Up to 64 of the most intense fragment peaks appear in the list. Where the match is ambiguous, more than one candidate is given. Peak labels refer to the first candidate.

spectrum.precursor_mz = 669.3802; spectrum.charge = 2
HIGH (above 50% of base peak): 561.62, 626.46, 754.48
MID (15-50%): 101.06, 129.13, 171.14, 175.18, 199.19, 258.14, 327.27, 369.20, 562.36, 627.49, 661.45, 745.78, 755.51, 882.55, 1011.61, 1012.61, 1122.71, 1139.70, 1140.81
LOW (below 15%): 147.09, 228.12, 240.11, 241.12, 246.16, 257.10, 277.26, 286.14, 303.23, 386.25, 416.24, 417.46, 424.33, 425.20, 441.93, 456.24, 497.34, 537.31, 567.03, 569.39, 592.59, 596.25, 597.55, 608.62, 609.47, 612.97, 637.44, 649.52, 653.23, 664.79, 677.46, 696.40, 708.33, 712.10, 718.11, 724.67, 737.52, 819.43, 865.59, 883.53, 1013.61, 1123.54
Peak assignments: 175.18 y(1)+, 303.23 y(2)+, 416.24 y(3)+, 626.46 y(5)+, 754.48 y(6)+, 882.55 y(7)+, 441.93 y(7)++, 1011.61 y(8)+, 1139.70 y(9)+, 199.19 b(2)+, 327.27 b(3)+, 456.24 b(4)+, 737.52 y(6)-NH3+, 171.14 a(2)+, 627.49 y(5)+ isotope, 755.51 y(6)+ isotope, 883.53 y(7)+ isotope, 1140.81 y(9)+ isotope
Best candidate: VVQEQQPLLQR 99%
Modifications: none | Chemical formula: C58H100N18O18 | Precursor error: -0.3 ppm | Share of listed intensity explained: 46% | Bonds covered: 8 of 10 | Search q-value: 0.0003 | Measured neutral mass: 1336.746 Da | Residues the ladder does not order: P7-L8

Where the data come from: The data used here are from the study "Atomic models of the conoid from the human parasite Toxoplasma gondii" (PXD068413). The sample originates from Toxoplasma gondii. Proteins were cut into peptides with trypsin. The mass spectrometer used for acquisition was Orbitrap Eclipse. Fragment m/z values are accurate only to about 0.5.